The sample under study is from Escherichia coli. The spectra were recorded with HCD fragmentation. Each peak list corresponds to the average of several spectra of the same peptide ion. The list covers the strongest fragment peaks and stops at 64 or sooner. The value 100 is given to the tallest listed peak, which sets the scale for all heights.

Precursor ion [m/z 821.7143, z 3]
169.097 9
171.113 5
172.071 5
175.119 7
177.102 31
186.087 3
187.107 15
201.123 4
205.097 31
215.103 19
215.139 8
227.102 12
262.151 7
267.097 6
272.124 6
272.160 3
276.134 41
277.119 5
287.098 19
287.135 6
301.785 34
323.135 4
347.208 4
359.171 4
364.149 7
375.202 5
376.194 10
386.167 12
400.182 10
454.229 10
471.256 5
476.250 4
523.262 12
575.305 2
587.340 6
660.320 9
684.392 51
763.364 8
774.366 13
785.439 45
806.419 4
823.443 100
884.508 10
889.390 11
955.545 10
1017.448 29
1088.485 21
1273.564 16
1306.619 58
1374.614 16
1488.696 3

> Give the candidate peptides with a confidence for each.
{"VDGNLNSFELTGQAGADNHFNSR": "firm, 99%"}

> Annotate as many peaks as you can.
  175.12 y1
  187.11 a2
  215.10 b2
  262.15 y2
  272.12 b3
  272.16 internal LTG
  287.10 internal DGN
  287.14 internal TGQ
  359.17 y3-NH3
  364.15 internal SFE
  376.19 y3
  386.17 b4
  400.18 internal DGNL
  523.26 y4
  660.32 y5
  774.37 y6
  889.39 y7
  1017.45 y9
  1088.49 y10
  1273.56 y12
  1374.61 y13

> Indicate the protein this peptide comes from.
Intermembrane phospholipid transporter YhdP (yhdP, P46474), residues 820 to 842.

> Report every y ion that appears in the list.
y1, y2, y3, y4, y5, y6, y7, y9, y10, y12 and y13.